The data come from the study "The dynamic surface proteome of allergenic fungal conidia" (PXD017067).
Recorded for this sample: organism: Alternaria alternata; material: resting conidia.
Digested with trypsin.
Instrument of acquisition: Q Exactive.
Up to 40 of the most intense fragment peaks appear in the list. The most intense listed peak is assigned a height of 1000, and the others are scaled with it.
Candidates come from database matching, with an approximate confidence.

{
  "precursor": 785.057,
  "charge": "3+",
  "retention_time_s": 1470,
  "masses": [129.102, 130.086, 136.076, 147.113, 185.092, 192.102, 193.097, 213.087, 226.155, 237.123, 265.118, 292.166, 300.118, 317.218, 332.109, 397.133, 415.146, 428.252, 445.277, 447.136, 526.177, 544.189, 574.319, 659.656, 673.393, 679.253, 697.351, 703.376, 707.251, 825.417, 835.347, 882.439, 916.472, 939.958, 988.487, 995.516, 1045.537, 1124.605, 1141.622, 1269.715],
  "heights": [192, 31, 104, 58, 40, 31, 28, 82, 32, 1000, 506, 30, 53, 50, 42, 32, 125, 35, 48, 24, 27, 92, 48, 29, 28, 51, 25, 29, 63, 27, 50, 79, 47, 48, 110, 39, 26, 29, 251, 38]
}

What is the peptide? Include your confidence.
#1 TYLPDSDEYKPKNEVEQGIK [almost certain, 99%]

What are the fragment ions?
y1-H2O+: 129.102
y1-NH3+: 130.086
imm. Y: 136.076
y1+: 147.113
int(PD-CO): 185.092
int(PD): 213.087
int(KP): 226.155
a2+: 237.123
b2+: 265.118
int(YK): 292.166
int(PDS): 300.118
y3+: 317.218
int(SDE): 332.109
int(PDSD): 415.146
y4-NH3+: 428.252
y4+: 445.277
int(DSDE): 447.136
int(PDSDE): 544.189
y5+: 574.319
y6+: 673.393
int(PKNEVE): 697.351
int(PDSDEY): 707.251
y15++: 882.439
y8+: 916.472
y16++: 939.958
y17++: 988.487
y10+: 1141.622
y11+: 1269.715

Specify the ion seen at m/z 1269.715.
The signal at m/z 1269.715 is annotated y11+: the last 11 residues (KPKNEVEQGIK), charge 1+.